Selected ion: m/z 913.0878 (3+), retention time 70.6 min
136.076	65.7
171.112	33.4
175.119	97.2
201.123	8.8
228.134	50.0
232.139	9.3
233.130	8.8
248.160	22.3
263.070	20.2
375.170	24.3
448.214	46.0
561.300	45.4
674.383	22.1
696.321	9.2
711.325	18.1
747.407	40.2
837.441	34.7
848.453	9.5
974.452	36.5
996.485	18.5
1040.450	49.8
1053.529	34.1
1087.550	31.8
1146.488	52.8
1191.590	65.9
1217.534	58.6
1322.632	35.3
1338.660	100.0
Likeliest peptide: VDDPYRYMPTLGEM[+15.9949]DTYLISEGR 90%
Modified residues: oxidation on M14; Elemental formula: C119H181N29O41S2; Precursor error: +0.2 ppm; Matched intensity: 41%; Backbone bonds with an ion: 8 of 22; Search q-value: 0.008; Neutral mass: 2736.242 Da; Order taken from the database: V1-M8, P9-M14, D15-T16, S20-E21
Labelled peaks:
136.076  Imm-Y
175.119  y1
232.139  y2
448.214  y4
561.300  y5
674.383  y6
696.321  b12-NH3^2
711.325  PYRYM internal
837.441  y7
1040.450  b8
1053.529  y9

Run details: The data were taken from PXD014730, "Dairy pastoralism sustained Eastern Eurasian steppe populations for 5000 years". The sample: organism: Homo sapiens (ancient); material: dental calculus; extract: demineralized, SP3 protein extraction. Digestion: trypsin. Which instrument? Q Exactive.